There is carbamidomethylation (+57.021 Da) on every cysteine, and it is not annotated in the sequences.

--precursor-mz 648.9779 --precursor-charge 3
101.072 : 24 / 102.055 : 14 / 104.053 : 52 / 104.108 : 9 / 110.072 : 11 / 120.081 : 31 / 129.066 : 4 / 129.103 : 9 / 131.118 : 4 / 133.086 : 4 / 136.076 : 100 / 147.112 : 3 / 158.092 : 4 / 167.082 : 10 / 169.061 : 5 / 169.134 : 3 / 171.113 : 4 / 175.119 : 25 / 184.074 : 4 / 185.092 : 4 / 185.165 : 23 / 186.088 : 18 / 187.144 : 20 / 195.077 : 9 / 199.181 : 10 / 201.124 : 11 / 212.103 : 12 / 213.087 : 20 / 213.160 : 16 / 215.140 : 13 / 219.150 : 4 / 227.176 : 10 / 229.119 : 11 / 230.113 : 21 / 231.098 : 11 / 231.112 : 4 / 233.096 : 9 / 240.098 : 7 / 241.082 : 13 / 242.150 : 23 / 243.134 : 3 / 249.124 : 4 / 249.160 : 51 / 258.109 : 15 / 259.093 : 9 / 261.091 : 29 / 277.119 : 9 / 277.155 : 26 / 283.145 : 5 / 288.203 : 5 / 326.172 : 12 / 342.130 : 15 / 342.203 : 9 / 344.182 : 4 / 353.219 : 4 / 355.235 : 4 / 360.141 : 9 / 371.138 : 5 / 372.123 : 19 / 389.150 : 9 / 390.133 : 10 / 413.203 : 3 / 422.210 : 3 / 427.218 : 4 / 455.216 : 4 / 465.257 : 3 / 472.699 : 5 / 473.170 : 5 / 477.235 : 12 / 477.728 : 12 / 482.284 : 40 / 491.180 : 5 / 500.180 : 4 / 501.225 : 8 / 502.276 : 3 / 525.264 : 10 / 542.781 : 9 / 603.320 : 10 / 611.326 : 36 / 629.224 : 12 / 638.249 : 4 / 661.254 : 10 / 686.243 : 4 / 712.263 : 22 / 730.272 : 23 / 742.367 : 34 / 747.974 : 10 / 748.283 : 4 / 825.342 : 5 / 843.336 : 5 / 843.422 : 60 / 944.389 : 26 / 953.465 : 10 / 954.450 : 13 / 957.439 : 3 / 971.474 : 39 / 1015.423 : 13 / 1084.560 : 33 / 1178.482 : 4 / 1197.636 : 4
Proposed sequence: QEMEETILQTMEGHLR [99%]
Modified residues: none | Theoretical neutral mass: 1943.9081 Da | Bond coverage: 11 of 15 | Neutral mass: 1943.912 Da
Assigned peaks: 101.072 (a1), 102.055 (Imm-E), 104.053 (Imm-M), 110.072 (Imm-H), 158.092 (y1-NH3), 175.119 (y1), 187.144 (TI-CO internal), 199.181 (IL-CO internal), 213.087 (ET-H2O internal), 215.140 (TI internal), 227.176 (IL internal), 230.113 (a2), 231.098 (ET internal), 233.096 (TM internal), 240.098 (b2-H2O), 241.082 (b2-NH3), 242.150 (LQ internal), 258.109 (b2), 259.093 (EE internal), 261.091 (EM internal), 288.203 (y2), 326.172 (ETI-H2O internal), 342.130 (EET-H2O internal), 344.182 (ETI internal), 355.235 (ILQ internal), 360.141 (EET internal), 371.138 (b3-H2O), 372.123 (b3-NH3), 389.150 (b3), 390.133 (EME internal), 413.203 (y7-H2O^2+), 422.210 (y7^2+), 465.257 (y4-NH3), 477.235 (y8-H2O^2+), 477.728 (y8-NH3^2+), 482.284 (y4), 491.180 (MEET internal), 500.180 (b4-H2O), 542.781 (y9^2+), 611.326 (y5), 629.224 (b5-H2O), 730.272 (b6-H2O), 742.367 (y6), 748.283 (b6), 843.422 (y7), 953.465 (y8-H2O), 954.450 (y8-NH3), 971.474 (y8), 1084.560 (y9), 1197.636 (y10)

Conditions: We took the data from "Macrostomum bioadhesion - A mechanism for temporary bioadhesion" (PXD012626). The sample material stems from Macrostomum lignano. Sample details: strain: DV1; material: tail tissue; extract: deglycosylated. Digest: trypsin. Instrument: Q Exactive, HCD.